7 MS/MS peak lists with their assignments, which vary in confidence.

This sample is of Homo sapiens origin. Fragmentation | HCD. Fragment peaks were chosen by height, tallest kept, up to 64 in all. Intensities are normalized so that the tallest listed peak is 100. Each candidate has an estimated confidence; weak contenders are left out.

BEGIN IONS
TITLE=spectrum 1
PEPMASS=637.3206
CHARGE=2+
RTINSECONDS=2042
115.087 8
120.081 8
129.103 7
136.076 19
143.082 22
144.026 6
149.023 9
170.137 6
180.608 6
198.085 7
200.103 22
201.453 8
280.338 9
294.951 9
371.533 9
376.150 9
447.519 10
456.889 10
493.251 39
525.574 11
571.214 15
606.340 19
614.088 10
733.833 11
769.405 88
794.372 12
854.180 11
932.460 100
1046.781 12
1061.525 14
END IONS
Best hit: AAAQYYLGNFR (90%)
Interpreted peaks:
y7 932.460
y6 769.405
y4 493.251
int AQ 200.103
b2 143.082
Y immonium 136.076
y5 606.340
a2 115.087
F immonium 120.081

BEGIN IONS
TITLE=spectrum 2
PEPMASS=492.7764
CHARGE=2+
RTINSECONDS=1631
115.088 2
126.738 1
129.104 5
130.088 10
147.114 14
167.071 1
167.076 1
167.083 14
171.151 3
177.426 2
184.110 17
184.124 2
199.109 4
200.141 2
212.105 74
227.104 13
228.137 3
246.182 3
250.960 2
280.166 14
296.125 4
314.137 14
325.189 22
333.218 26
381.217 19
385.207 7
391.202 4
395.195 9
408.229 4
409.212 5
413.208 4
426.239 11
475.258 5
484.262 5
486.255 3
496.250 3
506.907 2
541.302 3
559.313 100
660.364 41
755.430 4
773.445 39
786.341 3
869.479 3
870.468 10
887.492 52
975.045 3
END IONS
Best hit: PNLTPESVK (99%)
Interpreted peaks:
y5 559.313
b2 212.105
y8 887.492
y6 660.364
y7 773.445
y3 333.218
b3 325.189
a2 184.110
y1 147.114
int PES 314.137
int PE 227.104
b4 426.239
y1-17 130.088
y8-17 870.468
b4-17 409.212
prec-17^2+ 484.262
y1-18 129.104
b4-18 408.229
int PES-18 296.125
y7-18 755.430
int TP 199.109
int PESV 413.208
y5-18 541.302
y8-18 869.479
int NL 228.137
y2 246.182
int NL-28 200.141

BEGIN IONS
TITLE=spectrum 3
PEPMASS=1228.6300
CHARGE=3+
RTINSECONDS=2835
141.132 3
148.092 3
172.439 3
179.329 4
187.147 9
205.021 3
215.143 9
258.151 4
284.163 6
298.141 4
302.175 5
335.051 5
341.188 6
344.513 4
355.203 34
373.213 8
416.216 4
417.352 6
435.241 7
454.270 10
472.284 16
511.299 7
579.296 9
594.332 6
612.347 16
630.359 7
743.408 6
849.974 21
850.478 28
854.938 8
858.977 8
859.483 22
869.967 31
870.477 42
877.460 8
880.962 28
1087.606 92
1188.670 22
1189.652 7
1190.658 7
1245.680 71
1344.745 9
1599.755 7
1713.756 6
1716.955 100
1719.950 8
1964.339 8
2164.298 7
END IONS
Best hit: KPMDSHPSYTDTPVSAPRTLSAVGTPLNALGSPYR (60%)
Interpreted peaks:
y17 1716.955
y10 1087.606
y12 1245.680
int PVSA 355.203
y17-18^2+ M+1 850.478
y17-18^2+ 849.974
int TL-28 187.147
y5 579.296
y13 1344.745
int TL 215.143
y7-18^2+ 373.213
y17^2+ 858.977
y8 877.460
y3 435.241
int PVS 284.163
int TLS 302.175

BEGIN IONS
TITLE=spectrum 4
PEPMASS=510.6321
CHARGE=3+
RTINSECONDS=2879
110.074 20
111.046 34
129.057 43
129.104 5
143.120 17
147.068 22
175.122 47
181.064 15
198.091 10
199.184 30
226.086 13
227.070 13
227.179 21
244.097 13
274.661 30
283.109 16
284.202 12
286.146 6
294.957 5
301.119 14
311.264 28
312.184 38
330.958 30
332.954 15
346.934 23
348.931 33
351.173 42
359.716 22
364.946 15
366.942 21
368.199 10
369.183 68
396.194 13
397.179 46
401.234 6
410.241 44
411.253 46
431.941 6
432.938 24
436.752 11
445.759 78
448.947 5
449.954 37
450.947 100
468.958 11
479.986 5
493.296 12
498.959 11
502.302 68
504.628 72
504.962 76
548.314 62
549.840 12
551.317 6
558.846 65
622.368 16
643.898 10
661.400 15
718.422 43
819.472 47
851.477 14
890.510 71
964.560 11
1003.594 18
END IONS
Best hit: KDGILLATGLHVHR (99%)
Interpreted peaks:
y8^2+ 445.759
y8 890.510
y9^2+ 502.302
y10^2+ 558.846
y4 548.314
y1 175.122
y7 819.472
y3 411.253
y7^2+ 410.241
y6 718.422
y2 312.184
y4^2+ 274.661
int IL-28 199.184
y6^2+ 359.716
int IL 227.179
H immonium 110.074
y9 1003.594
y5 661.400
int GIL 284.202
y9-18^2+ 493.296
y10-18^2+ 549.840
y8-18^2+ 436.752
y12^2+ 643.898
int DGI 286.146
y7-18^2+ 401.234

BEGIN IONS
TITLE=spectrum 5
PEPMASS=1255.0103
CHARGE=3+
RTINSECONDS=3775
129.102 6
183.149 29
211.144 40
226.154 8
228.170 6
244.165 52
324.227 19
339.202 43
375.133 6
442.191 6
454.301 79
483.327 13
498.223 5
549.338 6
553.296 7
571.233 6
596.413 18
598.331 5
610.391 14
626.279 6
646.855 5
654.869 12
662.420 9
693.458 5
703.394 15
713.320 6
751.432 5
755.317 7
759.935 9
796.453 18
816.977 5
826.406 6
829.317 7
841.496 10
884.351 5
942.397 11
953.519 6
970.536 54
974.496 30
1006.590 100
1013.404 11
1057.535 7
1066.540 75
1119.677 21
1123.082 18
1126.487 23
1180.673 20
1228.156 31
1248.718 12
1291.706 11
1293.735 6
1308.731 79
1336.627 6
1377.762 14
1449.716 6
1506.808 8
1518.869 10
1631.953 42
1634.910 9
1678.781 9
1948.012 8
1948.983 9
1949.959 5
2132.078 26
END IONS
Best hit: KQLIINMEPLQPLLPSPSEQEEELPLGEGVPLPK (99%)
Interpreted peaks:
y10 1006.590
y4 454.301
b11 1308.731
y20^2+ 1066.540
b8 970.536
y2 244.165
int PLQ 339.202
b14 1631.953
int PL 211.144
y23^2+ 1228.156
y18^2+ 974.496
int PL-28 183.149
y20 2132.078
y11 1119.677
b10 1180.673
int PLL 324.227
y21^2+ 1123.082
y8 796.453
b5 596.413
b12^2+ 703.394
y13 1377.762
y6 610.391
b4 483.327
y12 1248.718
b11^2+ 654.869
b11-17 1291.706
b7 841.496
b13 1518.869
int PLQPLL 662.420
b13^2+ 759.935
y14 1506.808
y2-18 226.154
int PLGEGV 553.296
y20-18^2+ 1057.535
int PSPSEQ 626.279
y1-18 129.102
int PSEQ 442.191
int PSEQE 571.233
int NME 375.133
int PLQPL 549.338
b8-17 953.519

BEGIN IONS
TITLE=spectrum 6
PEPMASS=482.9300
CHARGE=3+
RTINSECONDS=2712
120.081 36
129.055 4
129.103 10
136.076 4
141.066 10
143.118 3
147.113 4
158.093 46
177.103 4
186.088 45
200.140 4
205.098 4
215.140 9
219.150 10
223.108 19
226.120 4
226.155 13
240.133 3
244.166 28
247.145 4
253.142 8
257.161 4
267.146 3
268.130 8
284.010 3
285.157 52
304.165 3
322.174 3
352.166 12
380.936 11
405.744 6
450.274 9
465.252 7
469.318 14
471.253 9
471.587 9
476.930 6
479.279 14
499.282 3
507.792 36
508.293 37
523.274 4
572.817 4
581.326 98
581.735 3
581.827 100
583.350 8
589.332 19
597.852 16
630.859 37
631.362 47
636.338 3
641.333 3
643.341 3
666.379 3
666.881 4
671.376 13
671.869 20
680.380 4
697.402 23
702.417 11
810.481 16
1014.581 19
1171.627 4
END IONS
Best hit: NAVFGFINNPKPK as its M+1 isotope (90%)
Interpreted peaks:
y10^2+ M+1 581.827
y10^2+ 581.326
b3 285.157
y11^2+ M+1 631.362
a2 158.093
b2 186.088
y11^2+ 630.859
y9^2+ M+1 508.293
y9^2+ 507.792
F immonium 120.081
y2 244.166
y6 697.402
y9 1014.581
y7 810.481
y8^2+ 479.279
y4 469.318
y2-18 226.155
int FGF 352.166
int VF-28 219.150
y1-18 129.103
b3-17 268.130
int FGFI 465.252
y7^2+ 405.744
prec-17^3+ 476.930
y1 147.113
int VF 247.145
y10-17^2+ 572.817
int FG-28 177.103
int FG 205.098
y6-17 680.380
y12^2+ M+1 666.881
a3 257.161
int VFG 304.165
b3-18 267.146
y9-17^2+ 499.282
y12^2+ 666.379

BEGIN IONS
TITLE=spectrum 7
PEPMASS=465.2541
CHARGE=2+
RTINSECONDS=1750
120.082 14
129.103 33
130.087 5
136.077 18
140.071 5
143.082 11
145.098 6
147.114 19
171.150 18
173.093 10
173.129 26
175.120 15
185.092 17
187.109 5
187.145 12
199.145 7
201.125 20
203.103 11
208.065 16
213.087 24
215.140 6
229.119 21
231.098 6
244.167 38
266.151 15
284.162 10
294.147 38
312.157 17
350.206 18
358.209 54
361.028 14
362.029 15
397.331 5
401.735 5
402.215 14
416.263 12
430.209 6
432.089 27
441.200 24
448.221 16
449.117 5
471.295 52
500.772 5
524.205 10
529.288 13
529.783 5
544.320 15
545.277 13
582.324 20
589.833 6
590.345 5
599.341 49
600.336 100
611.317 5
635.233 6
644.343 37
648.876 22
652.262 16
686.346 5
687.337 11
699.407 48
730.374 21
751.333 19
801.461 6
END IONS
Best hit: ETVEINPK (99%)
Interpreted peaks:
y5 600.336
y3 358.209
y4 471.295
y6 699.407
y2 244.167
y1-18 129.103
b2-18 213.087
b4-18 441.200
y5-18 582.324
y1 147.114
y6^2+ 350.206
b3-18 312.157
a2 203.103
b2 231.098
y1-17 130.087